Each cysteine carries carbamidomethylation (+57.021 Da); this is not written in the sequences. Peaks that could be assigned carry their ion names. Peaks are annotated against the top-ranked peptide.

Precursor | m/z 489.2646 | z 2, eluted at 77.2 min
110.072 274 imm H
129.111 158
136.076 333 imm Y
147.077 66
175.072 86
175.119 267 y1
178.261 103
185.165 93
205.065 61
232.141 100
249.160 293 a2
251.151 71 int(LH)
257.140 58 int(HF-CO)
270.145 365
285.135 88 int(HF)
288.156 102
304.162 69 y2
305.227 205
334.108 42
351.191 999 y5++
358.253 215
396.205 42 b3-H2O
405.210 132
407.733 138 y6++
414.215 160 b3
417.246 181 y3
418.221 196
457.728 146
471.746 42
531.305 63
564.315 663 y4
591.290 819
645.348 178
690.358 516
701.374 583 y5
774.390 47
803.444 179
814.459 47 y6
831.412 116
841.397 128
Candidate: YLHFLER [near certain]
Modifications: none
Formula: C47H68N12O11
Precursor mass error: +1.6 ppm
Share of listed intensity explained: 51%
Backbone bonds with an ion: 6 of 6
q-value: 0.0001
Taxon: Rhizobium etli
Precursor neutral mass: 976.515 Da
Order taken from the database: none
Probably co-isolated: SSLVWTER, 2+, precursor 489.26. Ions: b2 175.072, b3 288.156, y3 405.210, y4 591.290, y5 690.358, y6 803.444

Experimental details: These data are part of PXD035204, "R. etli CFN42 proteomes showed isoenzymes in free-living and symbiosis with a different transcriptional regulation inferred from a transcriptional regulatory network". This sample is of Rhizobium etli CFN 42 origin. Sample details: strain: CFN42; material: free-living cells; setting: free-living culture; time: 6 h growth; medium: minimal medium with ammonium chloride and succinate. Enzyme used for proteolysis: trypsin. The measurements used LTQ as the mass spectrometer and HCD for fragmentation.